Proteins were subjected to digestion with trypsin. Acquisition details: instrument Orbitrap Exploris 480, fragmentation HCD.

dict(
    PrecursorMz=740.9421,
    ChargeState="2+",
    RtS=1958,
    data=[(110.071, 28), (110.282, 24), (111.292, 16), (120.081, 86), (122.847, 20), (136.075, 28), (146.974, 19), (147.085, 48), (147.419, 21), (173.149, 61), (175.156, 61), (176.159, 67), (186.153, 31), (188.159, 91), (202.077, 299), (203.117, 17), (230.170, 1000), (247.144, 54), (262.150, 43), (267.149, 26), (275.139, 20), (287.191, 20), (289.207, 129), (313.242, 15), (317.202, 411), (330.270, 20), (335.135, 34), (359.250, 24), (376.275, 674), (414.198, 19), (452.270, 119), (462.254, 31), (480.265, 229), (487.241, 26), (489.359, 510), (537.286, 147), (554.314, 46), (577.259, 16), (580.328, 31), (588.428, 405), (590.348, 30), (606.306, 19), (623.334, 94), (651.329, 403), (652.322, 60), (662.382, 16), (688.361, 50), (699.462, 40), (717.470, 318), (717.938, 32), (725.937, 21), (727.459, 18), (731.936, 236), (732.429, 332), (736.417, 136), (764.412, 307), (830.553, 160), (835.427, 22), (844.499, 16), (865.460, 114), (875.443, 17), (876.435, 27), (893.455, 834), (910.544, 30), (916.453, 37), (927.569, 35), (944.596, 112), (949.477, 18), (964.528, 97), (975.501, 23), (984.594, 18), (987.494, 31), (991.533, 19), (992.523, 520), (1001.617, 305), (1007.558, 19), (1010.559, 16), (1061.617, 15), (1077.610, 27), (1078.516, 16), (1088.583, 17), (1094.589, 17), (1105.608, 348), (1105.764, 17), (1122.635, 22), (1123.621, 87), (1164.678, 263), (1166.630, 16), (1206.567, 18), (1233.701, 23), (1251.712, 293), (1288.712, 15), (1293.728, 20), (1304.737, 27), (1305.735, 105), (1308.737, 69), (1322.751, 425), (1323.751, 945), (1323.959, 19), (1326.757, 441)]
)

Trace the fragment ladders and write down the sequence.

Precursor at m/z 740.9421 and 2+, hence neutral mass 1479.870 Da.

y series | from C-terminus | start H2O + H+ (19.018):
y1 376.275: +357.257 = K(+229.16)
y2 489.359: +113.084 = L/I
y3 588.428: +99.069 = V
y4 717.470: +129.042 = E
y5 830.553: +113.083 = L/I
y6 944.596: +114.043 = N
y7 1001.617: +57.021 = G
y8 1164.678: +163.061 = Y
MH+ exceeds the last y ion by 316.20, corresponding to S with the terminal +229.16

We read the b series from the N-terminus, starting from a proton (1.007):
b1 317.202: +316.195 = S with the terminal +229.16
b2 480.265: +163.063 = Y
b3 537.286: +57.021 = G
b4 651.329: +114.043 = N
b5 764.412: +113.083 = L/I
b6 893.455: +129.043 = E
b7 992.523: +99.068 = V
b8 1105.608: +113.085 = L/I
Step from the final b ion to the whole peptide (MH+ - H2O): 357.26 = K(+229.16)

matched_peptide = (+229.16)-SYGNLEVLK(+229.16); calculated_mass = 1479.870 Da. The ladders do not distinguish L from I.

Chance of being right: 99%
Fragment matches: y1 +K(+229.16) at 376.275 | y2 +L at 489.359 | y3 +V at 588.428 | y4 +E at 717.470 | y5 +L at 830.553 | y6 +N at 944.596 | y7 +G at 1001.617 | y8 +Y at 1164.678 | b1 +(+229.16)-S at 317.202 | b2 +Y at 480.265 | b3 +G at 537.286 | b4 +N at 651.329 | b5 +L at 764.412 | b6 +E at 893.455 | b7 +V at 992.523 | b8 +L at 1105.608 | y1-NH3 at 359.250 | y4-H2O at 699.462 | y6-NH3 at 927.569 | y7-NH3 at 984.594 | b2-H2O at 462.254 | b6-H2O at 875.443 | b6-NH3 at 876.435 | b7-NH3 at 975.501 | b8-NH3 at 1088.583 | a1 at 289.207 | a2 at 452.270 | a4 at 623.334 | a5 at 736.417 | a6 at 865.460 | a7 at 964.528 | a8 at 1077.610 | p-H2O^2 at 731.936 | p-NH3^2 at 732.429 | int YGN at 335.135 | int GNLE at 414.198 | imm Y at 136.075 | whole tag at 230.170